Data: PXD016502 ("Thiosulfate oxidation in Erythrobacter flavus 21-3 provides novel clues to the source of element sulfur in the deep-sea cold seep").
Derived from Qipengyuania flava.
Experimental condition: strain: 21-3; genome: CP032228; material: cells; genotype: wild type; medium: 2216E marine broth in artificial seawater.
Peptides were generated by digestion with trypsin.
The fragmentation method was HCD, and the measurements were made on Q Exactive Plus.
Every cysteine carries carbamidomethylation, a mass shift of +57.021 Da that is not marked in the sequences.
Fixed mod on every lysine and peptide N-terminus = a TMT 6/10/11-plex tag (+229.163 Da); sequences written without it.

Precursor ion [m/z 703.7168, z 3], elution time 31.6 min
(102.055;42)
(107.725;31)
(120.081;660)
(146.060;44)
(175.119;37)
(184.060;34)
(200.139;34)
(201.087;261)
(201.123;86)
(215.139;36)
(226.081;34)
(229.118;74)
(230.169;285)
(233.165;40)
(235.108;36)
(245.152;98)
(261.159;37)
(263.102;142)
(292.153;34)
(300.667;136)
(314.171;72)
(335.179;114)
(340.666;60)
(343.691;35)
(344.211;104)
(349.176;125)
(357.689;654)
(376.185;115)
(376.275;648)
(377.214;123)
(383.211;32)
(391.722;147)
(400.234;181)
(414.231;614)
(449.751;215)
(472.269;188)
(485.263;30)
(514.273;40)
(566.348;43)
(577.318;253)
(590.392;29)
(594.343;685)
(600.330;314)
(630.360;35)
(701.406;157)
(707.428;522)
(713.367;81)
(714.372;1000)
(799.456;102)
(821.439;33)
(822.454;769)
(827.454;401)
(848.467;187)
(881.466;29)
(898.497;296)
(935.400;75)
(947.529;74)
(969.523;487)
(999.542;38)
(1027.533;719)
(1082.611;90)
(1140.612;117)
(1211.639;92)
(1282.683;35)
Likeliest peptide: NQQNIAELFDLW(+31.99)K
Confidence in the match: 90%
Molecular formula: C90[13C]8H151N21[15N]2O28
Precursor mass error: -1.1 ppm
Explained intensity: 71%
Bonds covered: 12 of 12
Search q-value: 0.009
Precursor neutral mass: 2108.129 Da
Order not shown by the fragments: none
Marked peaks: 102.055 E immonium, 120.081 F immonium, 201.087 internal AE, 201.123 internal DL-CO, 229.118 internal DL, 230.169 tag ion, 233.165 internal LF-CO, 235.108 internal FD-CO, 261.159 internal LF, 263.102 internal FD, 314.171 internal IAE, 344.211 b1, 376.185 internal LFD, 376.275 y1, 472.269 b2, 485.263 y5 2+, 577.318 y2-NH3, 594.343 y2, 600.330 b3, 707.428 y3, 714.372 b4, 799.456 a5, 822.454 y4, 827.454 b5, 881.466 b6-NH3, 898.497 b6, 969.523 y5, 999.542 a7, 1027.533 b7, 1082.611 y6, 1140.612 b8, 1211.639 y7, 1282.683 y8